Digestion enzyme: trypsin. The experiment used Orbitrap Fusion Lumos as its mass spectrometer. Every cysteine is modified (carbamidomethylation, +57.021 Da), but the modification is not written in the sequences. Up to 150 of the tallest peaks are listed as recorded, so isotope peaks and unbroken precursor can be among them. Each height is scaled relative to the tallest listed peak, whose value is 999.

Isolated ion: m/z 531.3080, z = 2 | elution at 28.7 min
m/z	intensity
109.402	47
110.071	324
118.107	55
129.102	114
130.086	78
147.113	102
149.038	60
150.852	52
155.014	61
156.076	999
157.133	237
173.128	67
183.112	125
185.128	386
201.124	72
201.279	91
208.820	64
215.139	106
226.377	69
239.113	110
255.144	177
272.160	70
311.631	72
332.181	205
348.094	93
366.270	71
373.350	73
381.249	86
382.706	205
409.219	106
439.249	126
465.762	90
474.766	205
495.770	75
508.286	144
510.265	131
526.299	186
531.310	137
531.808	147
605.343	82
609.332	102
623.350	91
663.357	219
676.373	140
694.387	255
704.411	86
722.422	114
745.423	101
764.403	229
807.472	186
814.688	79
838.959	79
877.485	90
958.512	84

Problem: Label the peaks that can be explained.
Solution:
156.076: y1
255.144: y2
526.299: y5
663.357: y6
332.181: y6 2+
764.403: y7
382.706: y7 2+
877.485: y8
439.249: y8 2+
474.766: y9 2+
185.128: b2
623.350: b6
694.387: b7
807.472: b8
508.286: y5-H2O
465.762: y9-H2O 2+
381.249: b4-H2O
605.343: b6-H2O
676.373: b7-H2O
157.133: a2
531.310: precursor 2+
215.139: internal LT
239.113: internal TH
272.160: internal SAL
409.219: internal HSAL
110.071: imm. H
531.808: precursor 2+ 13C

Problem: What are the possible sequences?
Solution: LALTHSALVH
Confidence: 0.99
Other possibilities: none found

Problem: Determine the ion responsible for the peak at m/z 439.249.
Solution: Assignment for m/z 439.249: y8 2+, i.e. the last 8 residues (LTHSALVH), charge 2+.

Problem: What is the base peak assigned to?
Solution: The m/z 156.076 peak is y1, meaning the last residue (H), charge 1+.

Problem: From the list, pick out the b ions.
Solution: b2, b6, b7 and b8.

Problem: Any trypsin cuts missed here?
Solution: Count: 0.